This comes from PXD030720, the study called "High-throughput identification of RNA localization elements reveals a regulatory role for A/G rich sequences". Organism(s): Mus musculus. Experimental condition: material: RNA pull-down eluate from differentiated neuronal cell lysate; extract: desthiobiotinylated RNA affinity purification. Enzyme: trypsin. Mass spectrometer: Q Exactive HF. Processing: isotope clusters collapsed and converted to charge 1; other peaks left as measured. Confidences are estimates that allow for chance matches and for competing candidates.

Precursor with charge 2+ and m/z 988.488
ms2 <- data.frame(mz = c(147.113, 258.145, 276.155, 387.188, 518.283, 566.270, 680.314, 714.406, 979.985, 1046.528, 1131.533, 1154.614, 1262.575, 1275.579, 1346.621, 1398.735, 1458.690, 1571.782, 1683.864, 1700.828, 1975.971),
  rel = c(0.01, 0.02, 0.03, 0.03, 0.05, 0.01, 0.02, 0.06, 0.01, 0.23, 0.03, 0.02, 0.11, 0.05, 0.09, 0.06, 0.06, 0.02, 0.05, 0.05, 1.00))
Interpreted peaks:
mz,ion
147.113,y1
258.145,y2-H2O
276.155,y2
387.188,y3-H2O
518.283,y4
566.270,b9++
680.314,b11++
714.406,y6
979.985,p-NH3++
1131.533,b9
1262.575,b10
1398.735,y12
1458.690,b12
1571.782,b13
1683.864,y14
1700.828,b14
1975.971,p
Top candidate: YEERPVEEVMPVLEEK (high)
Molecular formula: C87H138N20O30S
Monoisotopic mass: 1974.9608 Da
Share of listed intensity explained: 81%
Cleavages seen: 9 of 15
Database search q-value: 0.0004
Species: Mus musculus
Precursor neutral mass: 1974.961 Da
Peptide ends: one end was not made by the enzyme
Order not fixed by the main ion series: Y1-E2, E3-R4, P5-V9